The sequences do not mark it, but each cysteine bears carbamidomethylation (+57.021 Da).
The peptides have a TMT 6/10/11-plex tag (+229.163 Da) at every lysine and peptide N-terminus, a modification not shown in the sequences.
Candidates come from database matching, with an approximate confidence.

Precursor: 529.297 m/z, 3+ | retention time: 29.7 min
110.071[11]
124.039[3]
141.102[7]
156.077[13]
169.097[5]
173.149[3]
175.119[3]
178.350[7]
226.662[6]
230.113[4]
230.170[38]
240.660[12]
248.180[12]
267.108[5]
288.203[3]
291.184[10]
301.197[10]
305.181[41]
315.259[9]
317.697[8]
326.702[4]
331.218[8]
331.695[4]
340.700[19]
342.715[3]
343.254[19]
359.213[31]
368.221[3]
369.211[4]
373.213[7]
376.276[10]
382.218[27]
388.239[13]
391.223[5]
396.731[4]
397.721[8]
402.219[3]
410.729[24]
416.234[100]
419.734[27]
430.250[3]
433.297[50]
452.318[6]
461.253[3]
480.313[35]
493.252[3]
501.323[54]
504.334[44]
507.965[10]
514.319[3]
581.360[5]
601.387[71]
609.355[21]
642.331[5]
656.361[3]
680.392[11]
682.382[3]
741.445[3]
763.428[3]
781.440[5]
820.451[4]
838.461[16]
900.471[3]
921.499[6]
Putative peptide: IHEATGM[+15.9949]PAGK (0.99)
Modified residues: oxidation on M7
Bonds covered: 10 of 10
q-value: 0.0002
Precursor neutral mass: 1584.869 Da
Ions assigned:
m/z 110.071: Imm-H
m/z 141.102: int(PA-CO)
m/z 169.097: int(PA)
m/z 230.113: int(ATG)
m/z 230.170: cleaved tag
m/z 240.660: b2^2
m/z 267.108: int(HE)
m/z 301.197: y4^2
m/z 305.181: b3^2
m/z 315.259: a1
m/z 331.695: b4-H2O^2
m/z 340.700: b4^2
m/z 343.254: b1
m/z 376.276: y1
m/z 382.218: b5-H2O^2
m/z 391.223: b5^2
m/z 410.729: b6-H2O^2
m/z 419.734: b6^2
m/z 433.297: y2
m/z 452.318: a2
m/z 480.313: b2
m/z 493.252: b7^2
m/z 504.334: y3
m/z 507.965: prec-CH4SO^3
m/z 581.360: a3
m/z 601.387: y4
m/z 609.355: b3
m/z 680.392: b4
m/z 741.445: y6-CH4SO
m/z 763.428: b5-H2O
m/z 781.440: b5
m/z 820.451: b6-H2O
m/z 838.461: b6
m/z 921.499: b7-CH4SO

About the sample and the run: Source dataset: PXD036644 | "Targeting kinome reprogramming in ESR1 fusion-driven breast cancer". Organisms in this study: Homo sapiens and Mus musculus. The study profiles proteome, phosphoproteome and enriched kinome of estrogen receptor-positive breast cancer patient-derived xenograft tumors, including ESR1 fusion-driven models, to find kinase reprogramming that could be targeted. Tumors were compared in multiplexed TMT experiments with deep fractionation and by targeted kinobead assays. Experimental condition: material: patient-derived xenograft tumor; clinical group: ER-positive breast cancer; fraction: 05. Proteins were cut into peptides with trypsin. Spectra were recorded on LTQ Orbitrap using HCD fragmentation.